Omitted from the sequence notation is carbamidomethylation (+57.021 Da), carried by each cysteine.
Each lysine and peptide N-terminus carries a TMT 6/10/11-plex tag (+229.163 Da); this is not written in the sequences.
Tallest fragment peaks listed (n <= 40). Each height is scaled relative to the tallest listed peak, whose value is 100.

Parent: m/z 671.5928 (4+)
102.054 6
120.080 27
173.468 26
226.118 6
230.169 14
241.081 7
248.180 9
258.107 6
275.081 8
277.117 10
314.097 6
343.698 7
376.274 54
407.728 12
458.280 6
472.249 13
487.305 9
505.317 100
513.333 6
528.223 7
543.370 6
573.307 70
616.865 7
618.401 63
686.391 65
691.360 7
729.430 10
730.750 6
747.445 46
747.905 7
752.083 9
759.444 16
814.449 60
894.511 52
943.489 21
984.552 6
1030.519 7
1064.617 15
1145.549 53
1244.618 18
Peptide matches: {"VEDLQESDVGTGCGLFEIEK": "99%"}
Elemental formula: C110[13C]8H189N25[15N]2O41S
Calculated mass: 2682.3464 Da
Explained intensity: 82%
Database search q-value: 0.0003
Source protein: T-complex protein 1 subunit gamma (CTHT_0002430, G0RZC0)
Protein's organism: Chaetomium thermophilum
Peak labels:
102.054 imm E
120.080 imm F
230.169 intact tag
258.107 int(QE)
275.081 int(GCG)
277.117 int(FE)
376.274 y1
458.280 b2
487.305 y2-H2O
505.317 y2
573.307 b3
618.401 y3
686.391 b4
729.430 y4-H2O
747.445 y4
814.449 b5
894.511 y5
943.489 b6
1030.519 b7
1064.617 y7
1145.549 b8
1244.618 b9

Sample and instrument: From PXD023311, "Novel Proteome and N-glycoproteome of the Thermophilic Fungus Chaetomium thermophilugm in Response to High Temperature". Organism: Thermochaetoides thermophila. Sample conditions: strain: CGMCC 3.17990; material: mycelium; medium: CCM medium; time: 3 days growth; temperature: 30, 50 and 55 °C mixed in one TMT set; fraction: 6. The proteins were cleaved with trypsin. These are HCD spectra acquired on Q Exactive Plus.